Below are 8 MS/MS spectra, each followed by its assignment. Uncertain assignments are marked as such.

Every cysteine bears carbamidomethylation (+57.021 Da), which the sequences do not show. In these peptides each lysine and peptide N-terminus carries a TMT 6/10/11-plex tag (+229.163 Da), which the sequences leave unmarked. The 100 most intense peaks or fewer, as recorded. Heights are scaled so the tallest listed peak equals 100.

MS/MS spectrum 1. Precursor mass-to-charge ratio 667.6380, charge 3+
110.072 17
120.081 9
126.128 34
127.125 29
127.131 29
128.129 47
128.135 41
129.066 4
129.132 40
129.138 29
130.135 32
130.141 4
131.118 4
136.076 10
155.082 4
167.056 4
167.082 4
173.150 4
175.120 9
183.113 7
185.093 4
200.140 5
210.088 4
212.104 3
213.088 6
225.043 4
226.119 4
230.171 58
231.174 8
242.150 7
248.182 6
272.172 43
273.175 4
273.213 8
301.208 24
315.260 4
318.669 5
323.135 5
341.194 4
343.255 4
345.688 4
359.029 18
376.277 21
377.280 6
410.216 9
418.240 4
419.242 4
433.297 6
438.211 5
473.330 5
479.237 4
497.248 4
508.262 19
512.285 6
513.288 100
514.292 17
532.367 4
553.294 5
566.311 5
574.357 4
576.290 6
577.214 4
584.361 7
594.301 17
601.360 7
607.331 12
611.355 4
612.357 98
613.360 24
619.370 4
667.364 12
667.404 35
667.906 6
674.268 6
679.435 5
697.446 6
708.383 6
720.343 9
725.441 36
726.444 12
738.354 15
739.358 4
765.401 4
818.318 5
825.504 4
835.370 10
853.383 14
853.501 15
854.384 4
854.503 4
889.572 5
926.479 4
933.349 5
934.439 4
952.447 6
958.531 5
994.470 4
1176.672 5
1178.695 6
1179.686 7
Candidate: APDVLQVDGS[Phospho]PSSS[Phospho]PR (medium); APDVLQVDGSPSS[Phospho]S[Phospho]PR (very low); APDVLQVDGS[Phospho]PSS[Phospho]SPR (very low)
Precursor neutral mass: 1999.892 Da
Ion assignments, taking the likeliest candidate: y1 (175.12), y2 (272.17), b1 (301.21), b3 (513.29), b4 (612.36), b5 (725.44), b6 (853.50), y3-H3PO4 (341.19), a1 (273.21), a4 (584.36), a5 (697.45), a6 (825.50), int. PDVLQ (553.29), intact tag (230.17), reporter ion (126.13), reporter ion (127.13), reporter ion (127.13), reporter ion (128.13), reporter ion (128.14), reporter ion (129.13), reporter ion (129.14), reporter ion (130.14), reporter ion (130.14), intact tag iso1 (231.17), y2 iso1 (273.18), b3 iso1 (514.29), b4 iso1 (613.36), b5 iso1 (726.44), b6 iso1 (854.50)

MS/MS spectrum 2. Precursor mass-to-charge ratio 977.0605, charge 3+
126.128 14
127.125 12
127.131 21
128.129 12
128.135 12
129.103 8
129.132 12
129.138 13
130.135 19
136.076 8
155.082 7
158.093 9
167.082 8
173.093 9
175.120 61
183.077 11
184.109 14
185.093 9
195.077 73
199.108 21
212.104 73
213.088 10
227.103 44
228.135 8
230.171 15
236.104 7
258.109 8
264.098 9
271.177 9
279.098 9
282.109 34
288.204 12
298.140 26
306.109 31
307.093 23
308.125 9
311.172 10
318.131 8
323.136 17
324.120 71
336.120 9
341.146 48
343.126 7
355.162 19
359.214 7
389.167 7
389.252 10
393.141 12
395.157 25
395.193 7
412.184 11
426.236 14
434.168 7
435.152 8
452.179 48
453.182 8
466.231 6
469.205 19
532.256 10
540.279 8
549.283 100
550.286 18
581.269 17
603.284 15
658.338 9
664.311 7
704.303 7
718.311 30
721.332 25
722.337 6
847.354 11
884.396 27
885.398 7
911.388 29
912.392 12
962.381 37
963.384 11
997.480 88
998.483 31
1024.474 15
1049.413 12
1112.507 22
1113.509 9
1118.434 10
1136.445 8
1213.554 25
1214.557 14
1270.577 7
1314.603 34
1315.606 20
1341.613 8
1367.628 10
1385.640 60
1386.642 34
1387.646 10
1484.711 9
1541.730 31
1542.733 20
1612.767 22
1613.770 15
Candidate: EEDDEDSSTASDS[Phospho]DLLSQDNYER (very low); EEDDEDSSTAS[Phospho]DSDLLSQDNYER (very low); EEDDEDSST[Phospho]ASDSDLLSQDNYER (very low); EEDDEDSS[Phospho]TASDSDLLSQDNYER (very low)
Organism: Mus musculus | Precursor neutral mass: 2928.160 Da
Ion assignments, taking the likeliest candidate: y1 (175.12), y4 (581.27), y7 (911.39), y8 (1024.47), b1 (359.21), b3 (603.28), b4 (718.31), b5 (847.35), b6 (962.38), b7 (1049.41), b8 (1136.45), y1-NH3 (158.09), b8-H2O (1118.43), Imm-Y (136.08), intact tag (230.17), reporter ion (126.13), reporter ion (127.13), reporter ion (127.13), reporter ion (128.13), reporter ion (128.14), reporter ion (129.13), reporter ion (129.14), reporter ion (130.14), y7 iso1 (912.39), b6 iso1 (963.38)

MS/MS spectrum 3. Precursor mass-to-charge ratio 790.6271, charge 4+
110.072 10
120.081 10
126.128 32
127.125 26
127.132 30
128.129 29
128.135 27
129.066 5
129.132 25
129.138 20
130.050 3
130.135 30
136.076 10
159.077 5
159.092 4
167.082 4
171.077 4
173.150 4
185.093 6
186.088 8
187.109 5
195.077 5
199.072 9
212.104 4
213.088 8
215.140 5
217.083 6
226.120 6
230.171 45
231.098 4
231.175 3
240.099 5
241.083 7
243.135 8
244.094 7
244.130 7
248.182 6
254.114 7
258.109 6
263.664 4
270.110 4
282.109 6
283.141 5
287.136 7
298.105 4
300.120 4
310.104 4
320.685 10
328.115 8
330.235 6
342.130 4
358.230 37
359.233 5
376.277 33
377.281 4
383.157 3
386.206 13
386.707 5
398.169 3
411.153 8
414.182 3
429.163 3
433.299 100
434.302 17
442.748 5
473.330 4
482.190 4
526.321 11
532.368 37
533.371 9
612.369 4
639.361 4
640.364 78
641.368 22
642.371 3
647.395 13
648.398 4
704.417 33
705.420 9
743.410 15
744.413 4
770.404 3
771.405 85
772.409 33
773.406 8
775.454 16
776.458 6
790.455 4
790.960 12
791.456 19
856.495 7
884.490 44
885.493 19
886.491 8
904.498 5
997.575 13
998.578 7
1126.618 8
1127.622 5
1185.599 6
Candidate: QPANMILETGQESETTS[Phospho]EEAGDVGK (low); QPANMILETGQES[Phospho]ETTSEEAGDVGK (very low); QPANMILETGQESET[Phospho]TSEEAGDVGK (very low); QPANMILETGQESETT[Phospho]SEEAGDVGK (very low)
Organism: Mus musculus | Precursor neutral mass: 3158.479 Da
Ion assignments, taking the likeliest candidate: y1 (376.28), y2 (433.30), y3 (532.37), y4 (647.40), y5 (704.42), y6 (775.45), y7 (904.50), b1 (358.23), b3 (526.32), b4 (640.36), b5 (771.41), b6 (884.49), b7 (997.58), b8 (1126.62), a1 (330.24), a4 (612.37), a5 (743.41), a6 (856.50), int. AG (129.07), int. TG (159.08), int. AN (186.09), int. ES-H2O (199.07), int. ET-H2O (213.09), int. LE-CO (215.14), int. ES (217.08), int. ET (231.10), int. QE-H2O (240.10), int. LE (243.14), int. AGD (244.09), int. QE (258.11), int. PAN (283.14), int. TGQ (287.14), int. PANM (414.18), intact tag (230.17), reporter ion (126.13), reporter ion (127.13), reporter ion (127.13), reporter ion (128.13), reporter ion (128.14), reporter ion (129.13), reporter ion (129.14), reporter ion (130.14), intact tag iso1 (231.18), b1 iso1 (359.23), y1 iso1 (377.28), y2 iso1 (434.30), y3 iso1 (533.37), b4 iso1 (641.37), b4 iso2 (642.37), y4 iso1 (648.40), y5 iso1 (705.42), a5 iso1 (744.41), b5 iso1 (772.41), b5 iso2 (773.41), y6 iso1 (776.46), b6 iso1 (885.49), b6 iso2 (886.49), b7 iso1 (998.58), b8 iso1 (1127.62)

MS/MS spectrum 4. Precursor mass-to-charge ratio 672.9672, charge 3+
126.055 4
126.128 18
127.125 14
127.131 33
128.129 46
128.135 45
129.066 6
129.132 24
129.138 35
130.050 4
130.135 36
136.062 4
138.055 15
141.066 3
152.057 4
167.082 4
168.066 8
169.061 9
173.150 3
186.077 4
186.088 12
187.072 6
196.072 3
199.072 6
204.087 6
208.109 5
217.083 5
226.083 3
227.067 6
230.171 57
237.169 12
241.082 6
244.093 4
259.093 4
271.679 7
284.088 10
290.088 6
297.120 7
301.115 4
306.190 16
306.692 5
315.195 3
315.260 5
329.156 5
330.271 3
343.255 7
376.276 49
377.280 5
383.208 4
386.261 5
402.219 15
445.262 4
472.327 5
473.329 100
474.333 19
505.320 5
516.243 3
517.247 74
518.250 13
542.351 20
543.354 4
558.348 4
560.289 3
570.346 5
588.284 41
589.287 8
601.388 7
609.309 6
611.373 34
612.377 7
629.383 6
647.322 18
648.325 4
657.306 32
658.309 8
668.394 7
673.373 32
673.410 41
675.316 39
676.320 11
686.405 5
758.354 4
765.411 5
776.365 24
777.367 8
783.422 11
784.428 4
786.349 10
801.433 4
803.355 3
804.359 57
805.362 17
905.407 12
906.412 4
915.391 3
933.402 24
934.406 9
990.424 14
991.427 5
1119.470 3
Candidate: GDDASEEGQN[Deamidated]GSS[Phospho]PK (fairly high); GDDASEEGQN[Deamidated]GS[Phospho]SPK (very low)
Monoisotopic mass: 2015.8727 Da | Share of listed intensity explained: 75% | Organism: Mus musculus | Precursor neutral mass: 2015.880 Da
Ion assignments, taking the likeliest candidate: y1 (376.28), y2 (473.33), y2^2 (237.17), b2 (402.22), b3 (517.25), b4 (588.28), b5 (675.32), b6 (804.36), b7 (933.40), b8 (990.42), y3-H3PO4 (542.35), y3-H3PO4^2 (271.68), y4-H3PO4 (629.38), y4-H3PO4^2 (315.20), y5-H3PO4 (686.41), y6-H3PO4 (801.43), b5-H2O (657.31), b6-H2O (786.35), b7-H2O (915.39), a4 (560.29), a5 (647.32), a6 (776.37), a7 (905.41), int. GQ (186.09), int. DA (187.07), int. SE-H2O (199.07), int. SE (217.08), int. EE-H2O (241.08), int. QN[Deamidated] (244.09), int. EE (259.09), int. GQN[Deamidated] (301.12), intact tag (230.17), reporter ion (126.13), reporter ion (127.13), reporter ion (127.13), reporter ion (128.13), reporter ion (128.14), reporter ion (129.13), reporter ion (129.14), reporter ion (130.14), y1 iso1 (377.28), y2 iso1 (474.33), b3 iso1 (518.25), y3-H3PO4 iso1 (543.35), b4 iso1 (589.29), a5 iso1 (648.33), b5-H2O iso1 (658.31), b5 iso1 (676.32), a6 iso1 (777.37), b6 iso1 (805.36), a7 iso1 (906.41), b7 iso1 (934.41), b8 iso1 (991.43)

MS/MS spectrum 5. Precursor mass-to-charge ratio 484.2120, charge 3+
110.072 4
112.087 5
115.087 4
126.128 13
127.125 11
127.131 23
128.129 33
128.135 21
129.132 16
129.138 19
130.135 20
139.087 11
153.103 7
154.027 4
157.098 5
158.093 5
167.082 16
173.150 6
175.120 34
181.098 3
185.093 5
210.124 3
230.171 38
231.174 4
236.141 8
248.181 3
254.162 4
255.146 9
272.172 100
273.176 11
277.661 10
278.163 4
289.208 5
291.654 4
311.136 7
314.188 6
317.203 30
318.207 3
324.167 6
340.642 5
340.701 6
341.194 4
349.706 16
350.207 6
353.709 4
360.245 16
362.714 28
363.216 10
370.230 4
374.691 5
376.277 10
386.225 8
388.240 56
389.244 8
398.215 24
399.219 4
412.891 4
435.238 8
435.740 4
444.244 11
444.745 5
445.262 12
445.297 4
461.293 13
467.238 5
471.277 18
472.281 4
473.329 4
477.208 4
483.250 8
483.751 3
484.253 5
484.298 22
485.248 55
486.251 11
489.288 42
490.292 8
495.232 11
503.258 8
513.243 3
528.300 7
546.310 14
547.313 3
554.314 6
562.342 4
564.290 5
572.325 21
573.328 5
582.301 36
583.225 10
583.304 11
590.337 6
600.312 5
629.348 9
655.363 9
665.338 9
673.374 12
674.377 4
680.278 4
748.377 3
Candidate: SATTT[Phospho]PSGS[Phospho]PR (fairly high)
Monoisotopic mass: 1449.6105 Da | Share of listed intensity explained: 63% | Organism: Mus musculus | Precursor neutral mass: 1449.614 Da
Ion assignments: y1 (175.12), y2 (272.17), y5 (583.23), y6 (680.28), y6^2 (340.64), b1 (317.20), b2 (388.24), b3 (489.29), b4 (590.34), y1-NH3 (158.09), y2-H2O (254.16), y2-NH3 (255.15), y3-H3PO4 (341.19), y4-H3PO4 (398.22), y6-H3PO4 (582.30), y6-H3PO4^2 (291.65), b2-H2O (370.23), b3-H2O (471.28), b4-H2O (572.33), b5-H3PO4 (673.37), a1 (289.21), a2 (360.25), a3 (461.29), a4 (562.34), int. PS-CO (157.10), int. PS-H2O (167.08), int. PS (185.09), Imm-R-NH3 (112.09), intact tag (230.17), reporter ion (126.13), reporter ion (127.13), reporter ion (127.13), reporter ion (128.13), reporter ion (128.14), reporter ion (129.13), reporter ion (129.14), reporter ion (130.14), intact tag iso1 (231.17), y2 iso1 (273.18), b1 iso1 (318.21), b2 iso1 (389.24), y4-H3PO4 iso1 (399.22), b3-H2O iso1 (472.28), b3 iso1 (490.29), b4-H2O iso1 (573.33), y6-H3PO4 iso1 (583.30), b5-H3PO4 iso1 (674.38)

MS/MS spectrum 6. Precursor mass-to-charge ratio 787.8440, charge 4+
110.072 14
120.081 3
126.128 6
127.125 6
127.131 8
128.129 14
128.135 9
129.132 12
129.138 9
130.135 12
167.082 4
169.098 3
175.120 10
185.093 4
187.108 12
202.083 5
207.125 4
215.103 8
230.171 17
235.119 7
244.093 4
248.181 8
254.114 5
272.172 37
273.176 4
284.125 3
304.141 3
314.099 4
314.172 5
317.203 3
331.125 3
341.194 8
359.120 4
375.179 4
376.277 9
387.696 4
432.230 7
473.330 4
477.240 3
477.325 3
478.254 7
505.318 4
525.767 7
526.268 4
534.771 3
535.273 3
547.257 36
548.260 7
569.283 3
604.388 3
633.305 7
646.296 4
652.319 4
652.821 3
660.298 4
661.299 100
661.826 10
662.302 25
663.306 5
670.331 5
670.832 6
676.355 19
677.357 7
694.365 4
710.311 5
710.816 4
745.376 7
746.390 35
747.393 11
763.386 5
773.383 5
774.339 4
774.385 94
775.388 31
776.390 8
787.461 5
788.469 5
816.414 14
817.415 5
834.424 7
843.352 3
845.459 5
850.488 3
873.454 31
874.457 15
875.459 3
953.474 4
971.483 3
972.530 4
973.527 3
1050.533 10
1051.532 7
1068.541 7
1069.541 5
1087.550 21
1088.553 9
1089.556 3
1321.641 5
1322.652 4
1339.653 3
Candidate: SDDNLVVDVS[Phospho]NEDPSSPHASPTHS[Phospho]PR (medium); SDDNLVVDVSNEDPSS[Phospho]PHASPTHS[Phospho]PR (very low); SDDNLVVDVSNEDPS[Phospho]SPHASPTHS[Phospho]PR (very low)
Organism: Mus musculus | Precursor neutral mass: 3147.347 Da
Ion assignments, taking the likeliest candidate: y1 (175.12), y2 (272.17), y6 (774.34), b1 (317.20), b2 (432.23), b3 (547.26), b4 (661.30), b5 (774.39), b6 (873.45), b7 (972.53), b8 (1087.55), y3-H3PO4 (341.19), y4-H3PO4 (478.25), y6-H3PO4 (676.36), y7-H3PO4 (763.39), y7-H2O (843.35), y8-H3PO4 (834.42), y9-H3PO4 (971.48), y10-H3PO4 (1068.54), y10-H3PO4^2 (534.77), y13-H3PO4 (1339.65), y13-H3PO4^2 (670.33), y13-H2O^2 (710.31), a4 (633.31), a5 (746.39), a6 (845.46), int. PS-H2O (167.08), int. PS (185.09), int. VD-CO (187.11), int. PH-CO (207.13), int. VD (215.10), int. PH (235.12), int. NE (244.09), int. VVD (314.17), int. NED (359.12), Imm-H (110.07), intact tag (230.17), reporter ion (126.13), reporter ion (127.13), reporter ion (127.13), reporter ion (128.13), reporter ion (128.14), reporter ion (129.13), reporter ion (129.14), reporter ion (130.14), y2 iso1 (273.18), y10-H3PO4^2 iso1 (535.27), b3 iso1 (548.26), b4 iso1 (662.30), b4 iso2 (663.31), y13-H3PO4^2 iso1 (670.83), y6-H3PO4 iso1 (677.36), y13-H2O^2 iso1 (710.82), a5 iso1 (747.39), b5 iso1 (775.39), b5 iso2 (776.39), b6 iso1 (874.46), b6 iso2 (875.46), b7 iso1 (973.53), y10-H3PO4 iso1 (1069.54), b8 iso1 (1088.55), b8 iso2 (1089.56)

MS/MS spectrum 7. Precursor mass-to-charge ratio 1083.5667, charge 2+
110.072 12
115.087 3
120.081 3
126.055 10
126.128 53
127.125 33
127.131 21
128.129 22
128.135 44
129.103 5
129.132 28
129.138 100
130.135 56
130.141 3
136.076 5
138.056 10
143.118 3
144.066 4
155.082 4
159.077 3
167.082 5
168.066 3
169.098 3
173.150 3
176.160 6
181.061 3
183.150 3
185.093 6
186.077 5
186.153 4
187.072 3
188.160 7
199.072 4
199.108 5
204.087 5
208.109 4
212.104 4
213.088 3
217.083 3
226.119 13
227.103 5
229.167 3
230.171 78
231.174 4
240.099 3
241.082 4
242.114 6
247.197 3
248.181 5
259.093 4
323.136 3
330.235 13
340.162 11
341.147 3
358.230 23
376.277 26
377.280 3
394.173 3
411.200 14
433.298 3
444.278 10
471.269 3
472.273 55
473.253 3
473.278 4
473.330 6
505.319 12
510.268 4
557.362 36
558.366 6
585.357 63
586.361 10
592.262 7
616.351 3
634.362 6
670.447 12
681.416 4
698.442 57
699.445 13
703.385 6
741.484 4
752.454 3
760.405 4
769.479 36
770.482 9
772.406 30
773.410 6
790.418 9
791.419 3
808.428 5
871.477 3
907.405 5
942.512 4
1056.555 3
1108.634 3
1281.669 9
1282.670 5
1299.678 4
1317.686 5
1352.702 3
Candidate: QNLLAPQNAVS[Phospho]SEEK (medium); QNLLAPQNAVSS[Phospho]EEK (very low)
Organism: Mus musculus | Precursor neutral mass: 2165.119 Da
Ion assignments, taking the likeliest candidate: y1 (376.28), y2 (505.32), y3 (634.36), b1 (358.23), b2 (472.27), b3 (585.36), b4 (698.44), b5 (769.48), b8 (1108.63), y3-H2O (616.35), y4-H2O (703.39), y5-H3PO4 (790.42), y10-H3PO4 (1299.68), b4-NH3 (681.42), b5-NH3 (752.45), a1 (330.24), a2 (444.28), a3 (557.36), a4 (670.45), a5 (741.48), int. AP (169.10), int. SE-H2O (199.07), int. SE (217.08), int. PQ (226.12), int. EE-H2O (241.08), int. EE (259.09), int. PQN (340.16), int. APQN (411.20), int. PQNAV (510.27), intact tag (230.17), reporter ion (126.13), reporter ion (127.13), reporter ion (127.13), reporter ion (128.13), reporter ion (128.14), reporter ion (129.13), reporter ion (129.14), reporter ion (130.14), reporter ion (130.14), intact tag iso1 (231.17), y1 iso1 (377.28), b2 iso1 (473.28), a3 iso1 (558.37), b3 iso1 (586.36), b4 iso1 (699.45), b5 iso1 (770.48), y5-H3PO4 iso1 (791.42)

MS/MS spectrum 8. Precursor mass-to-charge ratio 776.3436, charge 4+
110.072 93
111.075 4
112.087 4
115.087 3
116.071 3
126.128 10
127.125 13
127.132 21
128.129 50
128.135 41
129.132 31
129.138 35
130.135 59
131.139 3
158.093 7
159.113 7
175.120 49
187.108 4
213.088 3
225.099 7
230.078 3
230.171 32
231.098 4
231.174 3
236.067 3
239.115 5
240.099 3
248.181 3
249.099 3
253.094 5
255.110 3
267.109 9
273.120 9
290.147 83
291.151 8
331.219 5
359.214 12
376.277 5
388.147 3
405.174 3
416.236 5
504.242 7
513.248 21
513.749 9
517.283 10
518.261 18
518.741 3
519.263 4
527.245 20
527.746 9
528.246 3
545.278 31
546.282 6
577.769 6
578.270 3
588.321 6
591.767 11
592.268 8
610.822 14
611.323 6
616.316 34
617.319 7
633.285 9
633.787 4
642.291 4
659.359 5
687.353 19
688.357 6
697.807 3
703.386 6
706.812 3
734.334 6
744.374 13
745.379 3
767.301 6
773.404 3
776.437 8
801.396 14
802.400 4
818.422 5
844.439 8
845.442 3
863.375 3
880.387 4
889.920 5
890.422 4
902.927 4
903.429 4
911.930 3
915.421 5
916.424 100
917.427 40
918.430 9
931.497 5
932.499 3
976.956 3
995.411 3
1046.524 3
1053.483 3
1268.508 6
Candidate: EGEAAGGDHETESTS[Phospho]DKETDIDDR (medium); EGEAAGGDHETES[Phospho]TSDKETDIDDR (very low); EGEAAGGDHETEST[Phospho]SDKETDIDDR (very low)
Organism: Mus musculus | Precursor neutral mass: 3101.345 Da
Ion assignments, taking the likeliest candidate: y1 (175.12), y2 (290.15), y3 (405.17), y4 (518.26), y5 (633.29), y6 (734.33), y7 (863.38), y8^2 (610.82), b1 (359.21), b2 (416.24), b3 (545.28), b4 (616.32), b5 (687.35), b6 (744.37), b7 (801.40), b8 (916.42), b9 (1053.48), b9^2 (527.25), b10^2 (591.77), b11^2 (642.29), b12^2 (706.81), y1-NH3 (158.09), y2-NH3 (273.12), y3-NH3 (388.15), y14-H3PO4^2 (911.93), b12-H2O^2 (697.81), a1 (331.22), a3 (517.28), a4 (588.32), a5 (659.36), a7 (773.40), int. ET-H2O (213.09), int. DH-CO (225.10), int. GGD (230.08), int. ET (231.10), int. HE-CO (239.12), int. HE-H2O (249.10), int. DH (253.09), int. HE (267.11), int. DKET (703.39), Imm-H (110.07), Imm-R-NH3 (112.09), intact tag (230.17), reporter ion (126.13), reporter ion (127.13), reporter ion (127.13), reporter ion (128.13), reporter ion (128.14), reporter ion (129.13), reporter ion (129.14), reporter ion (130.14), reporter ion (131.14), Imm-H iso1 (111.08), intact tag iso1 (231.17), y2 iso1 (291.15), y4 iso1 (519.26), b9^2 iso1 (527.75), b9^2 iso2 (528.25), b3 iso1 (546.28), b10^2 iso1 (592.27), y8^2 iso1 (611.32), b4 iso1 (617.32), b5 iso1 (688.36), b6 iso1 (745.38), b7 iso1 (802.40), b8 iso1 (917.43), b8 iso2 (918.43)

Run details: Taxonomy: Mus musculus. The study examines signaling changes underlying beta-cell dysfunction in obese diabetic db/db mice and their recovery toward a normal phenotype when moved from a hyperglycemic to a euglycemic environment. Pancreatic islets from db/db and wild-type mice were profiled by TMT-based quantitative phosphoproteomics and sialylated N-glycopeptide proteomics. Islet proteins digested, TMT labeled, sequential TiO2 enrichment of phosphopeptides and formerly sialylated N-linked glycopeptides; LC-MS/MS on Orbitrap Fusion Lumos and Q Exactive HF.